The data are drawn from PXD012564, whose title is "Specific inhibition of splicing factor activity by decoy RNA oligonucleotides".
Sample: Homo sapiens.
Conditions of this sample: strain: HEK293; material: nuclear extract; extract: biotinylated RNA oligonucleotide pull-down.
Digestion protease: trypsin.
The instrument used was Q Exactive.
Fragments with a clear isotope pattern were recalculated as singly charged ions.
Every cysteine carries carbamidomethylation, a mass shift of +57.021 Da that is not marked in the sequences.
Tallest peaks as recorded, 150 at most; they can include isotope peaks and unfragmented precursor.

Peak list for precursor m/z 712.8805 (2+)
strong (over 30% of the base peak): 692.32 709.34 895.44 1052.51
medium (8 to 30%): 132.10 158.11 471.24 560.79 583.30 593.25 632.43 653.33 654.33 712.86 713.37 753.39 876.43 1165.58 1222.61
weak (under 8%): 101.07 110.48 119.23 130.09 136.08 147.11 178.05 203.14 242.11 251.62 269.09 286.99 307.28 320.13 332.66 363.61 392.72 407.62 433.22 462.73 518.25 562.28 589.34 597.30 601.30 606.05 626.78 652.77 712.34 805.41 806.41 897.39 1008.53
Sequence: RPLDDGVGNQLGAL
ID confidence: high
Mods: none; Theoretical neutral mass: 1423.7419 Da; Backbone bonds with an ion: 7 of 13; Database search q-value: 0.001; Termini: one end was not made by the enzyme; Residues the ladder does not order: R1-D5, G6-V7, G8-N9
Labelled peaks:
| m/z | ion |
|---|---|
| 101.07 | imm(Q) |
| 132.10 | y1 |
| 203.14 | y2 |
| 462.73 | b9++ |
| 518.25 | b10-NH3++ |
| 583.30 | b11++ |
| 597.30 | b5 |
| 753.39 | b7 |
| 1052.51 | b10 |
| 1222.61 | b12 |